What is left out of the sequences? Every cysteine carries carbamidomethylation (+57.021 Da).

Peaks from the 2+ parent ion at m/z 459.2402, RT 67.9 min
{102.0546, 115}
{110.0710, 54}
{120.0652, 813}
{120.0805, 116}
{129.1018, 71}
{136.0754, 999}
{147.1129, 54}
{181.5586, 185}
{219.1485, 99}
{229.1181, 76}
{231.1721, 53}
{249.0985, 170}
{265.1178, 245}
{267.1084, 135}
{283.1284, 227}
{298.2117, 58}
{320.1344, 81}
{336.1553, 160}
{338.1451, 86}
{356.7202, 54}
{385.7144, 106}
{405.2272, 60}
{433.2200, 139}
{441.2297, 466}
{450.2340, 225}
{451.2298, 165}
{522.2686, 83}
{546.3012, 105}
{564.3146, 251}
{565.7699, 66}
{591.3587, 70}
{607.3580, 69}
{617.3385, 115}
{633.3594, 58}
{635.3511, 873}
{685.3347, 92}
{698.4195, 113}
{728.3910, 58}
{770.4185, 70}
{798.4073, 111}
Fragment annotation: 120.0652 y1, 283.1284 y2, 267.1084 b2, 338.1451 b3, 451.2298 b4, 564.3146 b5, 635.3511 b6, 798.4073 b7, 265.1178 y2-18, 336.1553 y3-18, 633.3594 y6-18, 770.4185 y7-18, 385.7144 y7-18^2, 249.0985 b2-18, 320.1344 b3-18, 433.2200 b4-18, 546.3012 b5-18, 617.3385 b6-18, 102.0546 a1, 607.3580 a6, 450.2340 p-18^2, 298.2117 ALL internal, 110.0710 H immonium, 136.0754 Y immonium
Candidate: EHALLAYT 0.99
Mods: none; Calculated mass: 916.4654 Da; Explained intensity: 76%; Bonds covered: 6 of 7; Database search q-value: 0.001; Observed mass: 916.466 Da; Order not shown by the fragments: E1-H2

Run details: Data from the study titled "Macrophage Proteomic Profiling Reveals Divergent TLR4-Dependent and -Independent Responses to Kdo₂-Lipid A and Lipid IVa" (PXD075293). Sample from Mus musculus. Urea lysis, TCEP reduction, iodoacetamide alkylation, overnight trypsin digestion, C18 ZipTip desalting; nano-LC C18 50 cm column, 190 min gradient, Orbitrap Fusion Eclipse, positive mode, data-dependent HCD, label-free. Peptides were produced with trypsin as the protease. Note that fragmentation was by HCD.